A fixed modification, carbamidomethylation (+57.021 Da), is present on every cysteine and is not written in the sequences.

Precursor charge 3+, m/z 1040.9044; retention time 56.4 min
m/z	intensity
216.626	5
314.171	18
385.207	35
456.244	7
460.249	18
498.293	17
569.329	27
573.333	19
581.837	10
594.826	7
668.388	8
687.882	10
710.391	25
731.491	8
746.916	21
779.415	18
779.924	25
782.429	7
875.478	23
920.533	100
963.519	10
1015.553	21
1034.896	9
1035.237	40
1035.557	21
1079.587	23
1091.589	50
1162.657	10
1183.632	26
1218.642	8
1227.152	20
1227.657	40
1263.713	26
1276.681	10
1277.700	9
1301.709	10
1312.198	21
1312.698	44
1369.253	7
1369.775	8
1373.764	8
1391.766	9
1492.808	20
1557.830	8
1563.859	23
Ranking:
* EALAIAVSHAGAPIANAATQTK(+114.04)PLHIGNAAK (0.95)
Calculated monoisotopic mass: 3119.6840 Da | Intensity explained: 90% | Backbone bonds with an ion: 19 of 30 | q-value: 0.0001 | Observed mass: 3119.691 Da | Order taken from the database: E1-L3, H9-A10, G11-A12, A15-A17, P23-L24, G27-K31
Matched peaks:
- 314.171: b3
- 385.207: b4
- 460.249: y5
- 498.293: b5
- 569.329: b6
- 573.333: y6
- 581.837: y10^2+
- 594.826: b13^2+
- 668.388: b7
- 687.882: y12-NH3^2+
- 710.391: y7
- 746.916: y13^2+
- 779.415: b17^2+
- 779.924: b17^2+ isotope
- 782.429: y14^2+
- 920.533: y9
- 963.519: b10
- 1015.553: y19^2+
- 1034.896: p-H2O^3+
- 1035.237: p-NH3^3+
- 1079.587: y21^2+
- 1091.589: b12
- 1162.657: y10
- 1183.632: y23^2+
- 1218.642: y24-NH3^2+
- 1227.152: y24^2+
- 1227.657: y24^2+ isotope
- 1263.713: y11
- 1276.681: y25^2+
- 1301.709: b14
- 1312.198: y26^2+
- 1312.698: y26^2+ isotope
- 1373.764: y12-H2O
- 1391.766: y12
- 1492.808: y13
- 1557.830: b17
- 1563.859: y14

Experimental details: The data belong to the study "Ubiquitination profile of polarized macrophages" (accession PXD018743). The sample analysed here came from Mus musculus. Experimental condition: material: macrophages; treatment: lipopolysaccharide; extract: K-ε-GG ubiquitin remnant peptide enrichment. The digest was prepared with trypsin. The fragmentation method was HCD, and the measurements were made on Q Exactive.